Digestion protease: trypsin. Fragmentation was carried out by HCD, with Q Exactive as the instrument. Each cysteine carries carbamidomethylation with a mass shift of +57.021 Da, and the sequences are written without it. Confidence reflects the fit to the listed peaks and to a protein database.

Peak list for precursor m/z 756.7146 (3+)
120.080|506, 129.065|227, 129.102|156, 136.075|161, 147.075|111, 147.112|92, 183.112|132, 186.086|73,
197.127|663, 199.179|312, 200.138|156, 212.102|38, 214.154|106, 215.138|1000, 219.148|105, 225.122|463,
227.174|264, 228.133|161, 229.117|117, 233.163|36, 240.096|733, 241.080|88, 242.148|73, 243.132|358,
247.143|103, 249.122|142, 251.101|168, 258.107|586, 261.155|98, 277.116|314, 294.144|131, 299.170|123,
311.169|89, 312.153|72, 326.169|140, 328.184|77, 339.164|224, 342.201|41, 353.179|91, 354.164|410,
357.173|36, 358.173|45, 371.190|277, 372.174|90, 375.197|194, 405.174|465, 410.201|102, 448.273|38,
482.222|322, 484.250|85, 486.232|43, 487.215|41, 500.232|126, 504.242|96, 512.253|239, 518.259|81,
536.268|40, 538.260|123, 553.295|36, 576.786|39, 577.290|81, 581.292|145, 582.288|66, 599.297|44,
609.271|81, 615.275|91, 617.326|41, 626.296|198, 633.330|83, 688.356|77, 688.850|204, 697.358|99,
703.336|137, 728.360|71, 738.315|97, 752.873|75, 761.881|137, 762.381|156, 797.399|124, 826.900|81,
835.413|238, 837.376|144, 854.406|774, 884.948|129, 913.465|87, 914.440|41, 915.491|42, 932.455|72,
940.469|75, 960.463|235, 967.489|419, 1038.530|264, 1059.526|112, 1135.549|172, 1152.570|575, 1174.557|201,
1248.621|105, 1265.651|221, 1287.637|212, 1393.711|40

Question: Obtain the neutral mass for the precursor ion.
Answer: 2267.122 Da, i.e. (m/z − 1.00728) × 3.

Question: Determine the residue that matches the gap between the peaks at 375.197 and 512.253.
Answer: Difference 137.056, in line with histidine (H) (residue mass 137.059).

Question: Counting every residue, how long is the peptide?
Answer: Peptide length = 19 residues.

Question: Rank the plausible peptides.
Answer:
* ELEQVFEQINAIVENHNNK 99%

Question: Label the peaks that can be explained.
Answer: imm. F = 120.08 | y1-H2O = 129.10 | y1 = 147.11 | internal-NA = 186.09 | internal-QV-CO = 200.14 | internal-QI-CO = 214.15 | a2 = 215.14 | internal-VF-CO = 219.15 | b2-H2O = 225.12 | internal-QV = 228.13 | internal-VE = 229.12 | internal-EQ-H2O = 240.10 | internal-QI = 242.15 | b2 = 243.13 | internal-VF = 247.14 | internal-FE-CO = 249.12 | internal-EQ = 258.11 | y2 = 261.16 | internal-FE = 277.12 | internal-INA = 299.17 | internal-EQV-H2O = 339.16 | internal-IVE = 342.20 | internal-LEQ-H2O = 353.18 | b3-H2O = 354.16 | internal-EQV = 357.17 | y3-NH3 = 358.17 | internal-LEQ = 371.19 | b3 = 372.17 | y3 = 375.20 | internal-FEQ = 405.17 | b4-H2O = 482.22 | y8++ = 484.25 | b4 = 500.23 | internal-EQVF = 504.24 | y4 = 512.25 | internal-FEQI = 518.26 | y10++ = 576.79 | b5-H2O = 581.29 | b5 = 599.30 | y5-NH3 = 609.27 | y5 = 626.30 | y11++ = 633.33 | y12-H2O++ = 688.36 | y12-NH3++ = 688.85 | y12++ = 697.36 | b6-H2O = 728.36 | y6-NH3 = 738.32 | y13-H2O++ = 752.87 | y13++ = 761.88 | y13++ 13C = 762.38 | y14-NH3++ = 826.90 | y14++ = 835.41 | y7-NH3 = 837.38 | y7 = 854.41 | y15++ = 884.95 | y16-NH3++ = 940.47 | y8 = 967.49 | y9 = 1038.53 | y10-NH3 = 1135.55 | y10 = 1152.57 | y11-NH3 = 1248.62 | y11 = 1265.65 | y12 = 1393.71

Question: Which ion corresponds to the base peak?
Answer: The peak at m/z 215.138 comes from a2, that is, the first 2 residues (EL), charge 1+, minus CO.

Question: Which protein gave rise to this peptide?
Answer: Probable intramembrane protease YKL100C (YKL100C, P34248), residues 35 to 53.

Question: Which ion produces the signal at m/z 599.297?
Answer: m/z 599.297 is due to b5, that is, the first 5 residues (ELEQV), charge 1+.

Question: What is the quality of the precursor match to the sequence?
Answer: Since the calculated m/z is 756.7134, the error works out to +1.7 ppm.